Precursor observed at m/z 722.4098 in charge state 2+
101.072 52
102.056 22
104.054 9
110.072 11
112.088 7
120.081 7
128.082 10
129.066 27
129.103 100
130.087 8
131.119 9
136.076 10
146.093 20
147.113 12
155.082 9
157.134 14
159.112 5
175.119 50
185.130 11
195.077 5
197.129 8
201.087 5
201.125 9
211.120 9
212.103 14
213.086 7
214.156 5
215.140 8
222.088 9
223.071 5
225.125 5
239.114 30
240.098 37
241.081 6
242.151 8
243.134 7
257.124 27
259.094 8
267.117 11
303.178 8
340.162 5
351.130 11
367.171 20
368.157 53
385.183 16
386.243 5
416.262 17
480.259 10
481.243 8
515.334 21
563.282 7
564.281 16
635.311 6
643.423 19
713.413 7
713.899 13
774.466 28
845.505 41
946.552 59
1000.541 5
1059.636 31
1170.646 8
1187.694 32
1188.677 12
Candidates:
  QQQLTAMKVIQR (prob. 50%)
  QQQLTAMKVLQR (prob. 50%)
I/L variants: identical fragment masses.
Neutral mass: 1442.805 Da
Identified fragments, assuming the first: 175.119: y1, 303.178: y2, 416.262: y3, 515.334: y4, 643.423: y5, 774.466: y6, 845.505: y7, 946.552: y8, 1059.636: y9, 1187.694: y10, 257.124: b2, 385.183: b3, 239.114: b2-18, 240.098: b2-17, 367.171: b3-18, 368.157: b3-17, 480.259: b4-18, 481.243: b4-17, 101.072: a1, 713.899: p-17(2+), 197.129: int(LT-18), 214.156: int(QL-28), 215.140: int(LT), 242.151: int(QL), 104.054: imm M, 112.088: imm R-17

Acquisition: This sample is of Homo sapiens origin. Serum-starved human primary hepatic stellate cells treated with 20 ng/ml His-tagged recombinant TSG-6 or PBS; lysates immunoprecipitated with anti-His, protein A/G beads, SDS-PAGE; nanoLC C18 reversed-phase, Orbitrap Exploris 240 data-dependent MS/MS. The sample: material: primary hepatic stellate cells; treatment: vehicle (PBS); time: 1 h; extract: anti-His tag co-immunoprecipitation. Digestion enzyme: trypsin. How were the ions fragmented? By HCD.